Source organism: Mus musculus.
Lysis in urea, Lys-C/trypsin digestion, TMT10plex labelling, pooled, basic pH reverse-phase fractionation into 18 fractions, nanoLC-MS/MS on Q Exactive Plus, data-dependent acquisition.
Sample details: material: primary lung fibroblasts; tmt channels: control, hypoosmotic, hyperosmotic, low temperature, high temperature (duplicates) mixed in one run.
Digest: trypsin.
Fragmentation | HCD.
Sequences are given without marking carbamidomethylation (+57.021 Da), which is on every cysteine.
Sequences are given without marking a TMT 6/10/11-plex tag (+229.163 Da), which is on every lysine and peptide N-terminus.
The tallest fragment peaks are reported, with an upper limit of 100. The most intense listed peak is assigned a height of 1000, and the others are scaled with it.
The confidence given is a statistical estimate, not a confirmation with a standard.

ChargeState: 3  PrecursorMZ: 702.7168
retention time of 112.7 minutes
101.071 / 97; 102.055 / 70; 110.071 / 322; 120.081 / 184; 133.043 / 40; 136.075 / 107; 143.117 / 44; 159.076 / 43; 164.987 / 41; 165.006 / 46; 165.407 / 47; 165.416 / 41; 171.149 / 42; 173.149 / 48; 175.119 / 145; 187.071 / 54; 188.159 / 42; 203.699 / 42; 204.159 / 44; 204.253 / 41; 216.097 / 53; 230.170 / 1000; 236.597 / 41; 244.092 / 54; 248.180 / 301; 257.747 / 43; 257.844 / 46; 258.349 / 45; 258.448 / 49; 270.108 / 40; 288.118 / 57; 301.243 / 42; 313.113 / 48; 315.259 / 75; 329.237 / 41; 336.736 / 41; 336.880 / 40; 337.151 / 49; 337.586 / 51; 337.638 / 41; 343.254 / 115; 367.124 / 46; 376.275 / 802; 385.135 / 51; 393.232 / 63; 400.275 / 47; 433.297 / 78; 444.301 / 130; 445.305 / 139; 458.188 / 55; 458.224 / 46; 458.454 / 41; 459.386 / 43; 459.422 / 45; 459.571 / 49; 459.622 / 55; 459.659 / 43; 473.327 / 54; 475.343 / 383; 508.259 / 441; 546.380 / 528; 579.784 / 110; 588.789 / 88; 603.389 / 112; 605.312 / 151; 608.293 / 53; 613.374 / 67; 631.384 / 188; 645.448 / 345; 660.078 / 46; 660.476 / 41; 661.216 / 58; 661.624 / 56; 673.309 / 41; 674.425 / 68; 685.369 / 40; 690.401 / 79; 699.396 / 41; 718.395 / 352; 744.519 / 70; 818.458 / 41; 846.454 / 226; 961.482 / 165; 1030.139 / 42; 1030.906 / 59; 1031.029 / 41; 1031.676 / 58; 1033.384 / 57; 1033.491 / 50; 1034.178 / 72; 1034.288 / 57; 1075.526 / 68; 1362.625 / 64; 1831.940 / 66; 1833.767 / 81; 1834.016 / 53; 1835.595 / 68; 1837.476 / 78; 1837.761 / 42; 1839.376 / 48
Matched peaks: 376.275 = y1, 475.343 = y2, 546.380 = y3, 645.448 = y4, 744.519 = y5, 393.232 = b1, 508.259 = b2, 605.312 = b3, 718.395 = b4, 846.454 = b5, 961.482 = b6, 1075.526 = b7, 1362.625 = b10, 690.401 = a4, 818.458 = a5, 270.108 = internal TGE-H2O, 288.118 = internal TGE, 101.071 = Imm-Q, 102.055 = Imm-E, 136.075 = Imm-Y, 230.170 = cleaved tag
Possible identities: {"YDPLQDNTGEVVAVK": "90%"}
PTMs: only the fixed ones | Chemical formula: C88[13C]8H154N20[15N]2O30 | Calculated monoisotopic mass: 2105.1410 Da | Precursor mass error: -5.9 ppm | Intensity explained: 50% | Cleavages seen: 12 of 14 | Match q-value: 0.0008 | From protein: Tyrosine-protein kinase JAK2 (Jak2, Q62120) | Observed mass: 2105.129 Da | Order not fixed by the main ion series: T8-E10